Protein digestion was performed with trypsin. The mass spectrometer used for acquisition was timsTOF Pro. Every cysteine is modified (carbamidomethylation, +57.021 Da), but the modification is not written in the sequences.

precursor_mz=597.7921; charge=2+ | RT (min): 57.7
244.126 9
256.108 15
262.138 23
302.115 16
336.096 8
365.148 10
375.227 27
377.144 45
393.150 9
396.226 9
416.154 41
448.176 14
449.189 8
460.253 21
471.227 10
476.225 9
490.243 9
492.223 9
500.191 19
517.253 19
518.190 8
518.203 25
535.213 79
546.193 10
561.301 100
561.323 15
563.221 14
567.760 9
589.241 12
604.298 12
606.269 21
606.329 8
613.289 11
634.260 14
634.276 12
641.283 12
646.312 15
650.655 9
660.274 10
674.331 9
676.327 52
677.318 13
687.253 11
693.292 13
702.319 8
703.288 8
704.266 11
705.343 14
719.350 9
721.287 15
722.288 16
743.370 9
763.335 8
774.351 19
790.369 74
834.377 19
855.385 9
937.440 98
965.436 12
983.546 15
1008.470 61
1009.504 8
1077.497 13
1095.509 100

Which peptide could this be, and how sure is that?
VSAFNDWIDK 99%

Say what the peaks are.
262.138,y2 +DK
375.227,y3 +I
561.301,y4 +W
676.327,y5 +D
790.369,y6 +N
937.440,y7 +F
1008.470,y8 +A
1095.509,y9 +S
634.276,b6
244.126,y2-18
1077.497,y9-18
302.115,internal DW
377.144,internal FND
416.154,internal NDW
563.221,internal FNDW

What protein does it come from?
Elastase 3 like (ela3l, A0A6P6KBB2, Carassius auratus), residues 255 to 264 (shared; other genes: 2).